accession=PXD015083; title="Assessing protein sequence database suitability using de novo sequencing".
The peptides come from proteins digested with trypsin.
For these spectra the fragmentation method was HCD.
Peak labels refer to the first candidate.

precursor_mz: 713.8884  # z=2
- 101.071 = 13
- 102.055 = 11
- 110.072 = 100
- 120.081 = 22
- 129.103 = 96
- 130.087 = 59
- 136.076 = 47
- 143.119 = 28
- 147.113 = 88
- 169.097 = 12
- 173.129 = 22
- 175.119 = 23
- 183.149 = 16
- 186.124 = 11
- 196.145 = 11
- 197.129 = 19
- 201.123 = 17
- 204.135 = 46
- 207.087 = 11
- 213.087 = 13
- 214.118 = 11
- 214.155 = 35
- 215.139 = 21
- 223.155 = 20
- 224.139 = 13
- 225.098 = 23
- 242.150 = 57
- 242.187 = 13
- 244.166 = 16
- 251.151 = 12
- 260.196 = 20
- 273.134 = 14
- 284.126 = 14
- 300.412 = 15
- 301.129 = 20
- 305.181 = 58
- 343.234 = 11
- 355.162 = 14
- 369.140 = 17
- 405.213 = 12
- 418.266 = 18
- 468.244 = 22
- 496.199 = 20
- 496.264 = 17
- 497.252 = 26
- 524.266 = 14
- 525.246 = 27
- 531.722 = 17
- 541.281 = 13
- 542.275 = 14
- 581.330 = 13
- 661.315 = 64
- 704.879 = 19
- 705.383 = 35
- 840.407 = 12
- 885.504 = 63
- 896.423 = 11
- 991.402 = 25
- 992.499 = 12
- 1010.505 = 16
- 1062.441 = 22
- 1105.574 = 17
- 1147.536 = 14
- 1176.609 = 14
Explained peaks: 147.113 is y1 +K, 204.135 is y2 +G, 305.181 is y3 +T, 418.266 is y4 +I, 885.504 is y8, 405.213 is b3 +[Carbamidomethyl]-SLF, 542.275 is b4 +H, 896.423 is b7 +PEQ, 129.103 is y1-H2O, 130.087 is y1-NH3, 186.124 is y2-H2O, 524.266 is b4-H2O, 1105.574 is b9-NH3, 704.879 is parent-H2O²⁺, 705.383 is parent-NH3²⁺, 355.162 is internal-PEQ, 468.244 is internal-PEQL, 581.330 is internal-PEQLI, 101.071 is imm. Q, 102.055 is imm. E, 110.072 is imm. H, 120.081 is imm. F
Assignment: [Carbamidomethyl]-SLFHPEQLITGK [35%]
Precursor neutral mass: 1425.762 Da